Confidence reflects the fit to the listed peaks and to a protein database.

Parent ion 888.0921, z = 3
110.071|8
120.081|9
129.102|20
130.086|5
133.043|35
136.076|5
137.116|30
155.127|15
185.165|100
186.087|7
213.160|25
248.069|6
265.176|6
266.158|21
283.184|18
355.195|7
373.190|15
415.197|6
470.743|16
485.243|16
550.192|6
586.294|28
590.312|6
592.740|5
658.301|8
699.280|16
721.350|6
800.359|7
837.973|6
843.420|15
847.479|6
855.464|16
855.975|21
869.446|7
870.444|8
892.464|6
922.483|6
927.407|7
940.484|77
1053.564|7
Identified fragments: 110.071 is imm. H; 133.043 is imm. C(cam); 137.116 is y1-H2O+; 155.127 is y1+; 185.165 is a2+; 186.087 is int(GQ); 213.160 is b2+; 248.069 is int(C[Carbamidomethyl]S); 265.176 is y2-H2O+; 266.158 is y2-NH3+; 283.184 is y2+; 355.195 is int(PSAV); 373.190 is b3+; 470.743 is y9++; 485.243 is y4+; 586.294 is y5+; 843.420 is y8+; 940.484 is y9+; 1053.564 is y10+
Proposed peptides: {"LVC[Carbamidomethyl]SGENDNHGQIANLPSAVTSDQK[Label:13C(6)15N(2)]": 0.90}
Elemental formula: C102[13C]6H176N32[15N]2O42S | Precursor error: +0.0 ppm | Matched intensity: 71% | Backbone bonds with an ion: 9 of 24 | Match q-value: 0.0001 | Species: Homo sapiens | Precursor neutral mass: 2661.254 Da | Residues whose order the peaks leave open: L1-V2, S4-N15, S18-V20, S22-D23

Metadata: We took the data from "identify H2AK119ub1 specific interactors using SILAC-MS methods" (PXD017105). Source species: Homo sapiens. Sample conditions: strain: HEK293T; material: nuclear extract pull-down; extract: mononucleosome pull-down, in-gel digest; bait: H2AK119ub1 mononucleosome and unmodified H2A mononucleosome mixed. Proteolytic enzyme: trypsin. The measurements used Q Exactive as the mass spectrometer and HCD for fragmentation.